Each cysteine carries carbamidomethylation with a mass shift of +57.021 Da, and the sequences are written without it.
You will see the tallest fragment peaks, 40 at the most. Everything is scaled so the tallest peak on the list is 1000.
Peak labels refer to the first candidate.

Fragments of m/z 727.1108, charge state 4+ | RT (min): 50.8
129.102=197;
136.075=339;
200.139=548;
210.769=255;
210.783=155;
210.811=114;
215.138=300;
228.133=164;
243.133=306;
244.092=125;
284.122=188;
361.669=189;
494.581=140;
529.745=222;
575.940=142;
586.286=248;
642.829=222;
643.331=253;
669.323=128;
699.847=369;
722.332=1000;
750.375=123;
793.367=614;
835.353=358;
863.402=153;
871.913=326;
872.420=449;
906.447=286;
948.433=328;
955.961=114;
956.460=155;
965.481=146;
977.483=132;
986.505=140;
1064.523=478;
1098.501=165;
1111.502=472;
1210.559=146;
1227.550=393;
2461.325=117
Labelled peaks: 722.33 y6; 361.67 y6++; 793.37 y7; 906.45 y8; 977.48 y9; 1064.52 y10; 872.42 b8; 529.75 b10++; 586.29 b11++; 642.83 b12++; 699.85 b13++; 750.38 b14++; 871.91 b16++; 129.10 y1-H2O; 863.40 b16-NH3++; 955.96 b18-H2O++; 956.46 b18-NH3++; 200.14 int(LN-CO); 228.13 int(LN); 244.09 int(QD); 284.12 int(PAD); 136.08 Imm-Y; 643.33 b12++ 13C
Plausible peptides: {"KGATTFEHN(+0.98)AILNTQDVSAIAPADYEK": 0.85, "something else": 0.15}
Mass error: -0.0 ppm | Explained intensity: 64% | Bond coverage: 12 of 26 | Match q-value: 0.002 | Protein match: Uncharacterized protein LOC116303960 (LOC116303960, A0A6P8IT64) | Residues: 875-901 | Precursor neutral mass: 2904.414 Da

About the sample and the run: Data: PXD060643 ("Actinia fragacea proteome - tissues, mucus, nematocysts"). The specimen is from Actinia fragacea. Sample details: extract: SDT buffer protein extract, trypsin digest. Cleaved with trypsin. The mass spectrometer used for acquisition was Q Exactive HF.